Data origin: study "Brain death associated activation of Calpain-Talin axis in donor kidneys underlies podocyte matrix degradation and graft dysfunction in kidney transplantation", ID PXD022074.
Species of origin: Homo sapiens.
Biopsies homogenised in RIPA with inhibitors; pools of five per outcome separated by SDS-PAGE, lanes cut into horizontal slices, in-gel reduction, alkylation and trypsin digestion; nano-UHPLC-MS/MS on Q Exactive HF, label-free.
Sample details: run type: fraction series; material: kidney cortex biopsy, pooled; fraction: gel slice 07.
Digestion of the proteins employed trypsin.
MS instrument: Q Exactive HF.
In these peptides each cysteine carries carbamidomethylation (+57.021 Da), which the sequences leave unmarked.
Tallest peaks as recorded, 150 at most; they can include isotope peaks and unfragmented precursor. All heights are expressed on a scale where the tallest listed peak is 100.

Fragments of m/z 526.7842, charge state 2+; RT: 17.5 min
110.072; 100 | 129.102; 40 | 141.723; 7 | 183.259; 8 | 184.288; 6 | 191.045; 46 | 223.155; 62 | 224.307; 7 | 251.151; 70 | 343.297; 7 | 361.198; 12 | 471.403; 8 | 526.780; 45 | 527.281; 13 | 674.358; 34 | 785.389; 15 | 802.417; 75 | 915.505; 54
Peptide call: HLQGGEKQR
Chance of being right: 90%
Formula: C43H73N17O14
Monoisotopic mass: 1051.5523 Da
Precursor error: +1.5 ppm
Bonds covered: 3 of 8
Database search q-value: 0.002
Protein match: Cell cycle and apoptosis regulator protein 2 (CCAR2, Q8N163)
Measured neutral mass: 1051.554 Da
Residues the ladder does not order: G4-R9
Assigned peaks: 110.072 (H immonium), 223.155 (a2), 251.151 (b2), 361.198 (b3-H2O), 526.780 (prec^2), 527.281 (prec^2 iso1), 674.358 (y6), 785.389 (y7-NH3), 802.417 (y7), 915.505 (y8)